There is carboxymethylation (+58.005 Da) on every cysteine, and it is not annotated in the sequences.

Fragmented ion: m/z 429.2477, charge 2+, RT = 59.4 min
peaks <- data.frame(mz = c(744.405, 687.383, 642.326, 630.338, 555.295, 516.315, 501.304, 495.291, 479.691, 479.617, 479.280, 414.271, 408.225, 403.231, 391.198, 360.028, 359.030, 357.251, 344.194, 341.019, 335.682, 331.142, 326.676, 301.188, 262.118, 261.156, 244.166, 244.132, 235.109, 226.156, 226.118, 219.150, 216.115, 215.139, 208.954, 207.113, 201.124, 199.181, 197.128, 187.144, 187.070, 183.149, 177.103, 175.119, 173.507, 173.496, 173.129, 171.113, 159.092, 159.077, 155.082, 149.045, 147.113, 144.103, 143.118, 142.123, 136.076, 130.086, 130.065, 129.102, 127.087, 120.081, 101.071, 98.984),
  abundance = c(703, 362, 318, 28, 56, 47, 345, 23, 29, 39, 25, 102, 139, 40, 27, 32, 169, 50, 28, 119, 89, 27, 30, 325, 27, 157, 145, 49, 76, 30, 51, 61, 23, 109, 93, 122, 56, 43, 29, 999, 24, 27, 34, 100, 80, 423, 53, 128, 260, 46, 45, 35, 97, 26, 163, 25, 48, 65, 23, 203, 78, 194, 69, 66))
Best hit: LGWSIGPK, 0.99
Mods: none; Chemical formula: C41H64N10O10; Calculated monoisotopic mass: 856.4807 Da; Share of listed intensity explained: 41%; Cleavages seen: 7 of 7; Measured neutral mass: 856.481 Da
Identified fragments:
| m/z | ion |
|---|---|
| 744.41 | y7 |
| 687.38 | y6 |
| 501.30 | y5 |
| 301.19 | y3 |
| 159.09 | imm(W) |
| 129.10 | y1-H2O |
| 143.12 | a2 |
| 244.17 | y2 |
| 171.11 | b2 |
| 414.27 | y4 |
| 147.11 | y1 |
| 335.68 | y6-NH3++ |
| 130.09 | y1-NH3 |
| 226.16 | y2-H2O |
| 344.19 | y6++ |
| 331.14 | internal-GWS |

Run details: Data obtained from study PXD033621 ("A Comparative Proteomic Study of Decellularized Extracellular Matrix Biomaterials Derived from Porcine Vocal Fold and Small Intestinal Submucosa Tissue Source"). This one is from Sus scrofa. Conditions of this sample: material: vocal fold; treatment: native (not decellularized). Proteins were subjected to digestion with trypsin. Data were collected on Orbitrap Fusion.